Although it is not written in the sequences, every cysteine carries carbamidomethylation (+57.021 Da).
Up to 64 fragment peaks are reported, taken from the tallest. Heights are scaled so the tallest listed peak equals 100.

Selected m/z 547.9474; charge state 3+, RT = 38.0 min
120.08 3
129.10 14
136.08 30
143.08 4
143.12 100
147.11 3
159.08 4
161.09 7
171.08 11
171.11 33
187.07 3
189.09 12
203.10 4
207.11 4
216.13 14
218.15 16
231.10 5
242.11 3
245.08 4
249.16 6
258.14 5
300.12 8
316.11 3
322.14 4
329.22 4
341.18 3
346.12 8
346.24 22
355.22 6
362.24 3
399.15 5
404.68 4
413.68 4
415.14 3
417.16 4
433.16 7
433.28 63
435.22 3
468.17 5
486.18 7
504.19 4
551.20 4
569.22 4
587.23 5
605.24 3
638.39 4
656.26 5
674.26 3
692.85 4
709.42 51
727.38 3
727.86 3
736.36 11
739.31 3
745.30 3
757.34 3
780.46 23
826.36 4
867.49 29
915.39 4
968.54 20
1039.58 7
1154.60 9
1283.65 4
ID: GLSTEDATSAYISKAK, near certain, 99%
Modified residues: none
Chemical formula: C70H116N18O27
Monoisotopic mass: 1640.8257 Da
Backbone bonds with an ion: 13 of 15
Protein: Acyl-CoA-binding domain-containing protein 7 (ACBD7, Q8N6N7)
Residues: 65-80
Species: Homo sapiens
Observed mass: 1640.820 Da
Order taken from the database: G1-L2, Y11-I12
Interpreted peaks: 143.12 a2 | 433.28 y4 | 709.42 y6 | 171.11 b2 | 136.08 immonium Y | 867.49 y8 | 780.46 y7 | 346.24 y3 | 968.54 y9 | 218.15 y2 | 216.13 int(SK) | 129.10 y1-18 | 189.09 int(ST) | 736.36 y14^2 | 171.08 int(ST-18) | 1154.60 y11 | 346.12 int(TED) | 161.09 int(ST-28) | 1039.58 y10 | 433.16 int(STED) | 355.22 y6^2 | 258.14 b3 | 231.10 int(TE) | 1283.65 y12 | 203.10 int(TE-28) | 159.08 int(SA) | 245.08 int(ED) | 329.22 y3-17 | 417.16 int(TEDA) | 322.14 int(SAY) | 692.85 y13^2 | 187.07 int(DA) | 316.11 int(EDA) | 435.22 int(SAYI) | 341.18 b4-18 | 147.11 y1 | 757.34 b8-18

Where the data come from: Material from Homo sapiens was analysed. Proteins were proteolysed with trypsin. The spectra were recorded with HCD fragmentation.